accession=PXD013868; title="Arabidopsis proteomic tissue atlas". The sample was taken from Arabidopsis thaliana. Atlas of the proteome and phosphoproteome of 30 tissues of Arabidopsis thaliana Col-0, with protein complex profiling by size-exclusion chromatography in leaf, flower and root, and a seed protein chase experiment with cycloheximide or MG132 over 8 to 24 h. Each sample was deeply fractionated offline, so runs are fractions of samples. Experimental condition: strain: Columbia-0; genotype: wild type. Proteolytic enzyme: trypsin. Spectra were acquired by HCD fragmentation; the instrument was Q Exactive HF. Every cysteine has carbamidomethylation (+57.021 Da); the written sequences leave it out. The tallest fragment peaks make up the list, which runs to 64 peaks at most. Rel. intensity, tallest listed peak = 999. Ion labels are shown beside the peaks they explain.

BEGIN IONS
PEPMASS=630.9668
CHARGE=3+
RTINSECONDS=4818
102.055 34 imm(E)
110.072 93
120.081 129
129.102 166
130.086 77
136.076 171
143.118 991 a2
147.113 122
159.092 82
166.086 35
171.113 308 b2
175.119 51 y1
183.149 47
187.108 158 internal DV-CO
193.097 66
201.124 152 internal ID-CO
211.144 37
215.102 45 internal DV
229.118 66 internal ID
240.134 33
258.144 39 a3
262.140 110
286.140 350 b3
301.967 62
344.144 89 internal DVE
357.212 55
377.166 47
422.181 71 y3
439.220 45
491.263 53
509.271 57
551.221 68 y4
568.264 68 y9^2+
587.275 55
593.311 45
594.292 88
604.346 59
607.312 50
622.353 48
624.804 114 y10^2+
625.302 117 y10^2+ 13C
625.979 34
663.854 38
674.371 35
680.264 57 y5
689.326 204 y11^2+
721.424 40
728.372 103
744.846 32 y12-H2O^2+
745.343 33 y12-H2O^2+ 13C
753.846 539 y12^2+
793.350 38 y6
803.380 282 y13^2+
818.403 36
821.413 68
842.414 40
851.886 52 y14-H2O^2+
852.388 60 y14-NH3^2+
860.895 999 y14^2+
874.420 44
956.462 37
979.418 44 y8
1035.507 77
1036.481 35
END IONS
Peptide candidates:
1. GIDVEEIRGEIEESCR | 0.99
PTMs: only the fixed ones | Chemical formula: C76H127N23O31S | Precursor mass error: -0.2 ppm | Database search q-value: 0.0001 | Protein match: Probable alpha,alpha-trehalose-phosphate synthase [UDP-forming] 7 (TPS7, Q9LMI0) | Location: 381-396 | Organism: Arabidopsis thaliana | Precursor neutral mass: 1889.879 Da | Order not shown by the fragments: G1-I2, G9-E10, S14-C15